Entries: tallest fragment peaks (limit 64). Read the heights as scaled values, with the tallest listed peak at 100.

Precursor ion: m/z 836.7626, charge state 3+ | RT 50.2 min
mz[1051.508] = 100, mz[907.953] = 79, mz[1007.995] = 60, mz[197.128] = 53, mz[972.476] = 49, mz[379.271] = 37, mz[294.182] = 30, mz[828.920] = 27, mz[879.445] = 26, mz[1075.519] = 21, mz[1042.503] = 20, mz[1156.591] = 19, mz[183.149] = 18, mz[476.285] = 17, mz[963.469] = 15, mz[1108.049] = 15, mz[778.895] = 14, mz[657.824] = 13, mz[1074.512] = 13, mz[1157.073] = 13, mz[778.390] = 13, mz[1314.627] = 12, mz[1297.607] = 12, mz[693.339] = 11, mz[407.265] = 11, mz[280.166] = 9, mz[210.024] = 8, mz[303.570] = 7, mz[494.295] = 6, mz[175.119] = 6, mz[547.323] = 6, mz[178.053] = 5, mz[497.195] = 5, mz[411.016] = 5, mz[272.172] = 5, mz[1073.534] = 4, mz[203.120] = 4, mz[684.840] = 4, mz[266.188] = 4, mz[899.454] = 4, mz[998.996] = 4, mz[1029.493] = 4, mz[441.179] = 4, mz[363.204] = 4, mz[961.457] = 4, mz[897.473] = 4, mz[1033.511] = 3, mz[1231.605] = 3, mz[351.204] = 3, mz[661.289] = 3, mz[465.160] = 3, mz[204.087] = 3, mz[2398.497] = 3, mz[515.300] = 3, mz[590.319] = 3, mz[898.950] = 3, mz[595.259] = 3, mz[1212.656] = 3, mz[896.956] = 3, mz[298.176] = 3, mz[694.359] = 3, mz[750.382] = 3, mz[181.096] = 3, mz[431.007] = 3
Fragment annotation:
  175.119 y1
  272.172 y2
  515.300 y4
  961.457 y8
  1314.627 y12
  657.824 y12 2+
  693.339 y13 2+
  778.390 y15 2+
  828.920 y16 2+
  879.445 y17 2+
  907.953 y18 2+
  972.476 y19 2+
  1007.995 y20 2+
  1051.508 y21 2+
  1108.049 y22 2+
  1156.591 y23 2+
  197.128 b2
  294.182 b3
  407.265 b4
  494.295 b5
  1297.607 y12-NH3
  898.950 y18-H2O 2+
  963.469 y19-H2O 2+
  998.996 y20-H2O 2+
  1042.503 y21-H2O 2+
  476.285 b5-H2O
  547.323 b6-H2O
  266.188 a3
  379.271 a4
  280.166 internal-PLS-H2O
  298.176 internal-PLS
  778.895 y15 2+ isotope
  899.454 y18-H2O 2+ isotope
First choice: (+26)-LGPLSAEGTTGLAPAGQTSEESRPR (confidence 90%)
Share of listed intensity explained: 80% | Order taken from the database: L1-G2, G11-L12, P14-Q17, T18-E21, S22-R23

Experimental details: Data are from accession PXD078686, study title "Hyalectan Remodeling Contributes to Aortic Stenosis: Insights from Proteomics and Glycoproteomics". The sample was prepared from Homo sapiens. Experimental condition: material: aortic valve leaflet; extract: 4 M guanidine hydrochloride extract (core matrisome), deglycosylated. Proteins were digested with trypsin. Instrument and fragmentation method: Q Exactive HF, HCD.